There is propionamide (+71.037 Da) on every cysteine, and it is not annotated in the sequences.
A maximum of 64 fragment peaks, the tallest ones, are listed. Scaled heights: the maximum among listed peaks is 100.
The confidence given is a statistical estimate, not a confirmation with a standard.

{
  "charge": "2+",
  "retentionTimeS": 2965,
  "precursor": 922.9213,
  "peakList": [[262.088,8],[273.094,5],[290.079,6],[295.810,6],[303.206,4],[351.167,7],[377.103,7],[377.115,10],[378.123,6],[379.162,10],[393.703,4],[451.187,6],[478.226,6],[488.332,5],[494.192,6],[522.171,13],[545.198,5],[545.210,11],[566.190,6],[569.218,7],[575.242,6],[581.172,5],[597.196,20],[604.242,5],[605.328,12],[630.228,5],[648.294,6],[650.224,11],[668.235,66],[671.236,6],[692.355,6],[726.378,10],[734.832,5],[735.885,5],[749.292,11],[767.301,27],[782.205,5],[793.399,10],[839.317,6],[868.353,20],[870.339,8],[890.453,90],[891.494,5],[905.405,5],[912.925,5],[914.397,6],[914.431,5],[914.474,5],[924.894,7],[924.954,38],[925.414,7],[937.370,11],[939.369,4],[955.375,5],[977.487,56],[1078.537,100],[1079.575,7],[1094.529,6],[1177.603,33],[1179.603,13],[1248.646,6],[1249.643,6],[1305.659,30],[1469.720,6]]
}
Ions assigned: 262.088 [a2] | 290.079 [b2] | 377.115 [b3] | 379.162 [internal SYGA] | 522.171 [b4-H2O] | 597.196 [b5] | 605.328 [y5] | 650.224 [b6-H2O] | 668.235 [b6] | 692.355 [y6] | 749.292 [b7-H2O] | 767.301 [b7] | 793.399 [y7] | 868.353 [b8] | 890.453 [y8] | 914.397 [p-NH3++] | 937.370 [b9-H2O] | 955.375 [b9] | 977.487 [y9] | 1078.537 [y10] | 1177.603 [y11] | 1248.646 [y12] | 1249.643 [y12 isotope] | 1305.659 [y13]
Likeliest peptide: DCSYGAVTSPTSTLESR 99%
Monoisotopic mass: 1843.8258 Da
Intensity explained: 68%
Backbone bonds with an ion: 11 of 16
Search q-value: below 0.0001
Species: Homo sapiens
Measured neutral mass: 1843.828 Da
Stretches of unproven order: D1-C2, T13-R17

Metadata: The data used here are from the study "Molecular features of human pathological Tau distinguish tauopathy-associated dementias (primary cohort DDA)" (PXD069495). The origin of the sample is Homo sapiens. Sample conditions: material: cerebral cortex; clinical group: chronic traumatic encephalopathy; extract: sarkosyl-insoluble fraction. The protease here was trypsin. The measurements were made on timsTOF Pro.